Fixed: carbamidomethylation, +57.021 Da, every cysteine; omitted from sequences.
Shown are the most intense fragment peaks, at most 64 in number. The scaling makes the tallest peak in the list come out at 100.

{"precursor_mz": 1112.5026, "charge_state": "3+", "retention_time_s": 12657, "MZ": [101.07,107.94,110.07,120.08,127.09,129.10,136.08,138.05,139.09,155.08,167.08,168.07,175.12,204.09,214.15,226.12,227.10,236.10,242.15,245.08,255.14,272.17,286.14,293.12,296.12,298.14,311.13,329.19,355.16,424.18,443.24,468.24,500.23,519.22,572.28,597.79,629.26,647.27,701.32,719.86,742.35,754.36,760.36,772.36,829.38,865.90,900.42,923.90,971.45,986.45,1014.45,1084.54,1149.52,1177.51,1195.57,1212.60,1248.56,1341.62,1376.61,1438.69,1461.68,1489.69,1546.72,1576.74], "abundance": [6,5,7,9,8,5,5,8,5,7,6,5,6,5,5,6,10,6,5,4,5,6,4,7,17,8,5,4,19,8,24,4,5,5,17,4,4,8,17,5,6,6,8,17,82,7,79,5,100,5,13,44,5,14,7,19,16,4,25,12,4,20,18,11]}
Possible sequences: {"DSLGDFIEHYAQLGPSS(+79.97)PEQLAAGAEEGGGPR": 0.95}
Matched intensity: 83%
Cleavages seen: 20 of 31
What each peak is:
  101.07 imm. Q
  110.07 imm. H
  120.08 imm. F
  127.09 internal GP-CO
  136.08 imm. Y
  155.08 internal GP
  175.12 y1
  214.15 internal QL-CO
  227.10 internal PE
  242.15 internal QL
  255.14 y2-NH3
  272.17 y2
  286.14 internal LGD
  298.14 b3-H2O
  329.19 y3
  355.16 b4-H2O
  443.24 y5
  468.24 internal PEQL
  500.23 internal HYAQ
  572.28 y6
  597.79 y13-H2O^2
  701.32 y7
  719.86 y15^2
  772.36 y8
  829.38 y9
  865.90 b16^2
  900.42 y10
  923.90 y19^2
  971.45 y11
  986.45 a9
  1014.45 b9
  1084.54 y12
  1149.52 a10
  1177.51 b10
  1195.57 y13-NH3
  1212.60 y13
  1248.56 b11
  1376.61 b12
  1438.69 y15
  1461.68 y29-H3PO4^2
  1489.69 b13
  1546.72 b14

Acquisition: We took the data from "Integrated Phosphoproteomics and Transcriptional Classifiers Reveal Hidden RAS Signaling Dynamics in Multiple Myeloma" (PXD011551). The sample was taken from Homo sapiens. Sample details: health: multiple myeloma; strain: AMO-1; extract: phosphopeptide enrichment (Fe3+-IMAC). The proteins had been digested by trypsin. Mass spectrometer: Q Exactive Plus. Fragmentation method: HCD.